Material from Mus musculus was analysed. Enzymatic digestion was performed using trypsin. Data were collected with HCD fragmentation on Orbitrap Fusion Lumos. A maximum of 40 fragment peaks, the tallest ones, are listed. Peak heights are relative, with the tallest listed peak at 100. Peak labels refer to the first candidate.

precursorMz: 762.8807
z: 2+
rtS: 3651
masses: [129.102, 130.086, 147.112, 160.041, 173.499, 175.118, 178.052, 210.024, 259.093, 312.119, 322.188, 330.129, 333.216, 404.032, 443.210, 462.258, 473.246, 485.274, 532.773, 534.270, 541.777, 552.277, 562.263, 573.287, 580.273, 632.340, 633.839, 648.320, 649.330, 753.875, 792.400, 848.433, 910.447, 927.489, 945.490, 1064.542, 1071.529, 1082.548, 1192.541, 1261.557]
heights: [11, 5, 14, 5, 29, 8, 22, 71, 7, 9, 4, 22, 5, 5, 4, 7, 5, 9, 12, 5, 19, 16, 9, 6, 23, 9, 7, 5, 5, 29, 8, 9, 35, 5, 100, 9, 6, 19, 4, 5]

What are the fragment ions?
129.102 (y(1)-H2O) | 130.086 (y(1)-NH3) | 147.112 (y(1)) | 259.093 (b(2)) | 312.119 (b(3)-H2O) | 322.188 (internal AIH) | 330.129 (b(3)) | 333.216 (y(3)) | 443.210 (b(4)) | 462.258 (y(4)) | 473.246 (y(9)^2) | 532.773 (y(10)-H2O^2) | 541.777 (y(10)^2) | 552.277 (a(5)) | 562.263 (b(5)-H2O) | 573.287 (y(5)-H2O) | 580.273 (b(5)) | 633.839 (y(12)^2) | 648.320 (y(6)) | 753.875 (parent-H2O^2) | 848.433 (y(8)) | 927.489 (y(9)-H2O) | 945.490 (y(9)) | 1064.542 (y(10)-H2O) | 1082.548 (y(10)) | 1192.541 (b(11)) | 1261.557 (b(12)-H2O)

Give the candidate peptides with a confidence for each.
EEAIHPSLGEESVK
Probability correct: 0.99

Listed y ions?
y1, y3, y4, y6, y8, y9, y10 and y12.

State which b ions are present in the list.
b2, b3, b4, b5 and b11.

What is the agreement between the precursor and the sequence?
Taking 762.8807 as the calculated m/z, the error equals +0.1 ppm.

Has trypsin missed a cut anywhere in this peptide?
No site was missed.